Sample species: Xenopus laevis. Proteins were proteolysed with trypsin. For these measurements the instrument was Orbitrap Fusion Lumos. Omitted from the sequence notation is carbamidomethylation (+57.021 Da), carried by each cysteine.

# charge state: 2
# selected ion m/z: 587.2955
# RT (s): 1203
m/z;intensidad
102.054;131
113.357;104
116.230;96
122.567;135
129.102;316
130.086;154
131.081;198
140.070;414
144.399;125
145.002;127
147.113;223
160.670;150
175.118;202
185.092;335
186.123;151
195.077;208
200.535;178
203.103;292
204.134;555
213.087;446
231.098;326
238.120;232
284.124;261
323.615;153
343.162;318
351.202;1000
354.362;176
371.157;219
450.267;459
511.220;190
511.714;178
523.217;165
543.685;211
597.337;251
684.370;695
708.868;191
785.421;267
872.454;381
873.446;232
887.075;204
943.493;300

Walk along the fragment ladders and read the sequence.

Precursor: m/z 587.2955; charge: 2+; neutral mass: 1172.576 Da.

y series, read from the C-terminus, starting from water plus a proton (19.018):
y1 147.113: +128.095 = K
y2 204.134: +57.021 = G
y3 351.202: +147.068 = F
y4 450.267: +99.065 = V
y5 597.337: +147.070 = F
y6 684.370: +87.033 = S
y7 785.421: +101.051 = T
y8 872.454: +87.033 = S
y9 943.493: +71.039 = A
Whole peptide (MH+) minus the last y ion: 230.09 = a gap (could be E + T, or M + V, in either order)

Result: <gap 230.09>ASTSFVFGK, incomplete where a mass is shown.

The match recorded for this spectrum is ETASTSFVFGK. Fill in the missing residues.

230.09 Da is ET, whose residues add up to 230.090.
Peptide mass: 1172.571 Da (calculated).

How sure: 99%
Peak identities: a1 = 102.054; y1-18 = 129.102; y1-17 = 130.086; y1 = 147.113; y2-18 = 186.123; a2 = 203.103; y2 = 204.134; b2-18 = 213.087; b2 = 231.098; b3-18 = 284.124; y3 = 351.202; b4-18 = 371.157; y4 = 450.267; y5 = 597.337; y6 = 684.370; y7 = 785.421; y8 = 872.454; y9 = 943.493